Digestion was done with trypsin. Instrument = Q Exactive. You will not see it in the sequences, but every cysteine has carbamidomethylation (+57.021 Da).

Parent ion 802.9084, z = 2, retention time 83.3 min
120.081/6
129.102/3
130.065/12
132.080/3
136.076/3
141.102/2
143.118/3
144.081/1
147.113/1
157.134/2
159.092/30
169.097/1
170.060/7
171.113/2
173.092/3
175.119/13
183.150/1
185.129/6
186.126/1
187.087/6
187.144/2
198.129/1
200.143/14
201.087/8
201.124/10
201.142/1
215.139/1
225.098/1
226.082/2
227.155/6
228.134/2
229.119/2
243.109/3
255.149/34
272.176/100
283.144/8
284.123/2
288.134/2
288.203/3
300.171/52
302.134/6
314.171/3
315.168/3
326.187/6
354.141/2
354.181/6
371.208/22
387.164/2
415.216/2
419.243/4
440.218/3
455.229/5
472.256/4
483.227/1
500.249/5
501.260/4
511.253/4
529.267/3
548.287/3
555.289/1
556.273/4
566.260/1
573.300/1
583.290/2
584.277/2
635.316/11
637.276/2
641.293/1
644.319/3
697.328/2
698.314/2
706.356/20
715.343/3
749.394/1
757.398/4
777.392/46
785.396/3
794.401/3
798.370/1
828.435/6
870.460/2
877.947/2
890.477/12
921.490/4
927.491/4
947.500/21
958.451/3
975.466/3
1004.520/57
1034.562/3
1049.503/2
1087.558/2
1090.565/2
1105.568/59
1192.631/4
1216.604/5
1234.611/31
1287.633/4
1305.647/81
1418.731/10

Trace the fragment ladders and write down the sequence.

Precursor m/z = 802.9084, charge = 2+, neutral mass = 1603.802 Da.

Reading from the C-terminal end, the y series starts at water plus a proton (19.018):
y1 175.119: +156.101 = R
y2 288.203: +113.084 = L/I
y3 419.243: +131.040 = M
y4 548.287: +129.044 = E
y5 635.316: +87.029 = S
y6 706.356: +71.040 = A
y7 777.392: +71.036 = A
y8 890.477: +113.085 = L/I
y9 947.500: +57.023 = G
y10 1004.520: +57.020 = G
y11 1105.568: +101.048 = T
y12 1234.611: +129.043 = E
y13 1305.647: +71.036 = A
y14 1418.731: +113.084 = L/I
Delta (MH+ - last y): 186.08 = W

The b ions, taken from the N-terminus, build up from a proton (1.007):
b2 300.171: +299.164 = a gap that fits L/I + W (order open)
b3 371.208: +71.037 = A
b4 500.249: +129.041 = E
b 715.343: +215.094 = a gap that fits N + T, or Q + S (order open)

Calculated mass 1603.803 Da; matched peptide WLAETGGIAASEMLR. Telling L from I takes more than these masses.

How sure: confident, 99%
Peak identities: 272.176 a2, 1305.647 y13, 1105.568 y11, 1004.520 y10, 300.171 b2, 777.392 y7, 1234.611 y12, 159.092 imm. W, 371.208 b3, 947.500 y9, 706.356 y6, 175.119 y1, 890.477 y8, 635.316 y5, 1418.731 y14, 201.087 internal AE, 302.134 internal AET, 185.129 internal LA, 500.249 b4, 1216.604 y12-H2O, 1287.633 y13-H2O, 472.256 a4, 419.243 y3, 548.287 y4, 143.118 internal GI-CO, 794.401 prec-NH3++, 314.171 internal LAE, 173.092 internal AE-CO, 715.343 b7, 644.319 y13-H2O++, 288.203 y2, 1087.558 y11-H2O, 171.113 internal GI, 697.328 b7-H2O, 583.290 b5-H2O, 415.216 internal LAET, 228.134 internal GGI, 284.123 internal AET-H2O, 157.134 internal LA-CO